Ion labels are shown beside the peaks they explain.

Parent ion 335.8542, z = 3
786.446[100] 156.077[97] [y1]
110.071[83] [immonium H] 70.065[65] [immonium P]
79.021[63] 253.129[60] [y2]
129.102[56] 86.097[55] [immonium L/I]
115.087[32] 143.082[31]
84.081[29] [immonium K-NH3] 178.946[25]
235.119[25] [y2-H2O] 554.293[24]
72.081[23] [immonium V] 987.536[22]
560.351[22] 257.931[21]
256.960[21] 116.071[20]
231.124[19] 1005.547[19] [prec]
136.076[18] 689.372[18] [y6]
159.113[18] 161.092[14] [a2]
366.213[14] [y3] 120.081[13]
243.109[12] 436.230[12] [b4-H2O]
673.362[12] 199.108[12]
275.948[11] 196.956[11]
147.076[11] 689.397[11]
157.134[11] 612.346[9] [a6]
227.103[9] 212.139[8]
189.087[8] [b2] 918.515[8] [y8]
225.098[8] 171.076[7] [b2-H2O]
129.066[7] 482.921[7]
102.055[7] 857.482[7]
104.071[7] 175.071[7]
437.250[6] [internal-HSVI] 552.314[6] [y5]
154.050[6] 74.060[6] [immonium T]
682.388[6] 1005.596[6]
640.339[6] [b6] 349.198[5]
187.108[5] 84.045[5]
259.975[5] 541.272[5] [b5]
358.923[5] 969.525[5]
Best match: STKHSVIPH (99%)
Elemental formula: C44H72N14O13; Calculated monoisotopic mass: 1004.5403 Da; Precursor error: +0.4 ppm; Bonds covered: 8 of 8; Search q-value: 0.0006; Precursor neutral mass: 1004.541 Da; Order not fixed by the main ion series: none

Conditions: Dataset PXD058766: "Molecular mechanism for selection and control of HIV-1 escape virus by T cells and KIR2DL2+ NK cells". The study's record names Homo sapiens and Human immunodeficiency virus 1. Sample details: strain: CD4.221-C*12:02; material: B lymphoblastoid cells; treatment: HIV-1 NL4-3 PolV472A infection; genotype: virus Pol V472A mutant; time: 3 days post infection; extract: HLA class I peptides (W6/32 immunoprecipitation); fraction: odd fraction pool. Digestion protocol: none (no protease). MS/MS acquired on Q Exactive HF.